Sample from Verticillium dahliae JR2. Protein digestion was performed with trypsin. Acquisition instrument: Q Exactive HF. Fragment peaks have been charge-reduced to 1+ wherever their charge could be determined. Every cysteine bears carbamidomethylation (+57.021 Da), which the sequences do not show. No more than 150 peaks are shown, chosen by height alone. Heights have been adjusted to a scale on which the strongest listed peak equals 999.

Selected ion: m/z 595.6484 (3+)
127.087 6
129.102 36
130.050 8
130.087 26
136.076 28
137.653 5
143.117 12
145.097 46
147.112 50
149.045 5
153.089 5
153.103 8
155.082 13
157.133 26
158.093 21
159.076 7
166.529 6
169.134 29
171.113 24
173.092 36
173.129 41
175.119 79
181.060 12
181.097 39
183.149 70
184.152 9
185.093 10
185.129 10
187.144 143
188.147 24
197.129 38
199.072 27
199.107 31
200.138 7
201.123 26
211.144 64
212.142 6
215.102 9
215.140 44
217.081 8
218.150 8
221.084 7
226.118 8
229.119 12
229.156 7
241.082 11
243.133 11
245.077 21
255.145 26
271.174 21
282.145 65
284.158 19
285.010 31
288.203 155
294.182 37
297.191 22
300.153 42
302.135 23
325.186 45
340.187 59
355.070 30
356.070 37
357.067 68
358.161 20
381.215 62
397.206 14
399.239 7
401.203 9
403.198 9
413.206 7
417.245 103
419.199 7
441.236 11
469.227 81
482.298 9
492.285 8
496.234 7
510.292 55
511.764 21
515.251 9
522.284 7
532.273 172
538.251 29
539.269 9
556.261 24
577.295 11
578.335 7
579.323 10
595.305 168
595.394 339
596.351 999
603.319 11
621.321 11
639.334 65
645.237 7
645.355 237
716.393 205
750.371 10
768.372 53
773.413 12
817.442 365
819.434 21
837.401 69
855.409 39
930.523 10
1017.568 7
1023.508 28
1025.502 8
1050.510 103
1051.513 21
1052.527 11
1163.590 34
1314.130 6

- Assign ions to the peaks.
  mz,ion
175.119,y1 +R
288.203,y2 +I
417.245,y3 +E
532.273,y4 +D
645.355,y5 +L
716.393,y6 +A
817.442,y7 +T
930.523,y8 +I
199.107,b2 +PT
300.153,b3 +T
397.206,b4 +P
510.292,b5 +L
639.334,b6 +E
768.372,b7 +E
855.409,b8 +S
158.093,y1-NH3
271.174,y2-NH3
515.251,y4-NH3
181.097,b2-H2O
282.145,b3-H2O
492.285,b5-H2O
621.321,b6-H2O
750.371,b7-H2O
837.401,b8-H2O
171.113,a2
482.298,a5
145.097,internal TA-CO
155.082,internal TA-H2O
157.133,internal AL-CO
173.092,internal TA
173.129,internal SI-CO
183.149,internal PL-CO
185.129,internal AL
187.144,internal IT-CO
197.129,internal IT-H2O
199.072,internal ES-H2O
201.123,internal SI
211.144,internal PL
215.140,internal IT
217.081,internal ES
229.119,internal LD
243.133,internal LE
245.077,internal DE
340.187,internal PLE
358.161,internal LDE
401.203,internal TALD
441.236,internal TPLE
469.227,internal PLEE
556.261,internal PLEES
184.152,internal PL-CO 13C
188.147,internal IT-CO 13C

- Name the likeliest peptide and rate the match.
  PTTPLEESITALDEIR - very strong

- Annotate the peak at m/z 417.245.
  m/z 417.245 = y3; the last 3 residues (EIR), charge 1+.

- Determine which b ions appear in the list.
  b2, b3, b4, b5, b6, b7 and b8.

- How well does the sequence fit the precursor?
  The error is +1.7 ppm, given a calculated m/z of 595.6474.